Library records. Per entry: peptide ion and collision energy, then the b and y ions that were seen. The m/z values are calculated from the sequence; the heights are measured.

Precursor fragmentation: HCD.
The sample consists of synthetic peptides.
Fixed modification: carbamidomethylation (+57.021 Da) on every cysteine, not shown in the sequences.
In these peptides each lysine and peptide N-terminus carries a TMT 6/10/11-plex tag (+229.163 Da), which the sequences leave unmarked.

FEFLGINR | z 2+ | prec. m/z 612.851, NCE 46
  175.1190:809 [y1]
  289.1619:110 [y2]
  377.2386:490 [b1]
  402.2459:50 [y3]
  459.2674:170 [y4]
  506.2812:999 [b2]
  572.3515:100 [y5]
  653.3496:809 [b3]
  719.4199:240 [y6]
  766.4337:290 [b4]
  823.4551:509 [b5]
  848.4625:110 [y7]

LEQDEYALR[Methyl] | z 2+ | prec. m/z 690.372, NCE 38
  189.1346:999 [y1]
  302.2187:50 [y2]
  343.2543:310 [b1]
  373.2558:60 [y3]
  472.2969:260 [b2]
  536.3191:190 [y4]
  600.3555:100 [b3]
  665.3617:380 [y5]
  715.3824:420 [b4]
  780.3887:50 [y6]
  844.4250:440 [b5]
  908.4472:100 [y7]
  1007.4883:230 [b6]
  1037.4899:130 [y8]
  1078.5254:220 [b7]
  1191.6095:50 [b8]

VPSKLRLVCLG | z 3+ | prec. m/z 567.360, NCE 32
  189.1234:60 [y2]
  329.2386:340 [b1]
  349.1540:60 [y3]
  435.7943:70 [b4(2+)]
  492.3363:50 [b5(2+)]
  570.3869:50 [b6(2+)]
  594.3784:10 [y8(2+)]
  626.9289:10 [b7(2+)]
  676.4631:50 [b8(2+)]
  686.4208:999 [y10(2+)]
  756.4785:70 [b9(2+)]
  1371.8344:10 [y10]